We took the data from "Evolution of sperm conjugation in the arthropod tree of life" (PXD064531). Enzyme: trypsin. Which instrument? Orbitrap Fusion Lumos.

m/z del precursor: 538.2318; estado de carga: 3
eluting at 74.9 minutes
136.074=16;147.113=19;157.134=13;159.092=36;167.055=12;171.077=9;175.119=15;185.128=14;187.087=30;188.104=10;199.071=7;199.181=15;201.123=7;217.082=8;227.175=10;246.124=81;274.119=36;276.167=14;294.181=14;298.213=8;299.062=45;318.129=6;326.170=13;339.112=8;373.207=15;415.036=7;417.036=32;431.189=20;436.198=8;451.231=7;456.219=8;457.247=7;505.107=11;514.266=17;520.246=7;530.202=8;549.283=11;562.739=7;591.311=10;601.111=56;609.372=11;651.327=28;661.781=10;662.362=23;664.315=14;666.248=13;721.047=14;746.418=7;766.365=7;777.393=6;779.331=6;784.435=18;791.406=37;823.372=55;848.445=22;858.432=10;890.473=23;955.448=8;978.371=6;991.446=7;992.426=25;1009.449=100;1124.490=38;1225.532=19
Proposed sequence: SWNTDWGDHGYFK
Assignment confidence: very high
Monoisotopic mass: 1611.6743 Da
Precursor error: -0.4 ppm
Bond coverage: 11 of 12
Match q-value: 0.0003
Observed mass: 1611.674 Da
Cleavage: one end was not made by the enzyme
Order not fixed by the main ion series: S1-W2
Identified fragments: 147.113 y1, 294.181 y2, 457.247 y3, 514.266 y4, 651.327 y5, 326.170 y5^2, 766.365 y6, 823.372 y7, 1009.449 y8, 1124.490 y9, 562.739 y9^2, 1225.532 y10, 274.119 b2, 991.446 y8-H2O, 992.426 y8-NH3, 661.781 y11-NH3^2, 246.124 a2, 199.071 int(TD-H2O), 217.082 int(TD), 136.074 Imm-Y, 159.092 Imm-W